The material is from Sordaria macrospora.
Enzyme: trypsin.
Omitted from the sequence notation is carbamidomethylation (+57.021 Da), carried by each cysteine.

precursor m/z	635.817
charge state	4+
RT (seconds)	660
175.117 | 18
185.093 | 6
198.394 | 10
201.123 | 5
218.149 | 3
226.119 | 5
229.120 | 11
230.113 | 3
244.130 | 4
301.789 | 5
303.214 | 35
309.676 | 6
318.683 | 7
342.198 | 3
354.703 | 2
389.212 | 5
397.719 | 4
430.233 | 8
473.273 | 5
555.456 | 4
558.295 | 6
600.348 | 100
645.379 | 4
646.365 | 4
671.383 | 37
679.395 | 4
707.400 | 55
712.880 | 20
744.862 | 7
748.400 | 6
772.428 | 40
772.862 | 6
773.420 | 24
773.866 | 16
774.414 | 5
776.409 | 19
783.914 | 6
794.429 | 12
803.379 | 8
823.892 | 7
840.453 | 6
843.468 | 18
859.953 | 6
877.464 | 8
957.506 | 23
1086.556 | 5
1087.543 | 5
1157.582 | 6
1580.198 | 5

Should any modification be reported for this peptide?
No modification to report.

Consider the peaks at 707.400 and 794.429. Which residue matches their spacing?
The spacing comes out at 87.029. That corresponds to serine (S), residue mass 87.032.

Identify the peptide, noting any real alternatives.
HRALSAASTTGGASDAENATAPAEKR
Est. probability: 99%

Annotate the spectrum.
600.348 -> y5, 707.400 -> b7, 772.428 -> y7, 671.383 -> y6, 303.214 -> y2, 957.506 -> y9, 776.409 -> b8-H2O, 843.468 -> y8, 175.117 -> y1, 794.429 -> b8, 877.464 -> b9-H2O, 318.683 -> b6(2+), 1157.582 -> y11, 309.676 -> b6-H2O(2+), 772.862 -> y16(2+), 201.123 -> internal-LS, 1086.556 -> y10, 226.119 -> internal-ATA-H2O, 244.130 -> internal-ATA, 679.395 -> a7, 397.719 -> b8(2+), 230.113 -> internal-SAA